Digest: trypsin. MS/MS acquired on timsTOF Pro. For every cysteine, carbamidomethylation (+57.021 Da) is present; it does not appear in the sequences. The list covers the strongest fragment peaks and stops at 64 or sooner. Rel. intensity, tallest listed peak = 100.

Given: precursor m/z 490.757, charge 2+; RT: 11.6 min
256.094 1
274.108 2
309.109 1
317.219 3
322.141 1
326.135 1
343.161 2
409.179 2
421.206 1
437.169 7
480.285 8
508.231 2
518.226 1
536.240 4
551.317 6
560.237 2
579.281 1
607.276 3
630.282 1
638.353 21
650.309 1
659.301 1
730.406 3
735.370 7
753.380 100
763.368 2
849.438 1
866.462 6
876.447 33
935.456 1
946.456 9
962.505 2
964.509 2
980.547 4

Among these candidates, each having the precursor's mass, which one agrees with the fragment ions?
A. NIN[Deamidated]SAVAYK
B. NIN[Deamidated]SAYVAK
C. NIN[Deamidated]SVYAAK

Select B (NIN[Deamidated]SAYVAK).

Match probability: 0.99
Annotated peaks:
317.219: y3
322.141: int. SAY
326.135: b3-NH3
343.161: b3
421.206: int. SAYV
437.169: int. N[Deamidated]SAY
480.285: y4
551.317: y5
638.353: y6
735.370: y7-H2O
753.380: y7
763.368: b7
849.438: y8-NH3
866.462: y8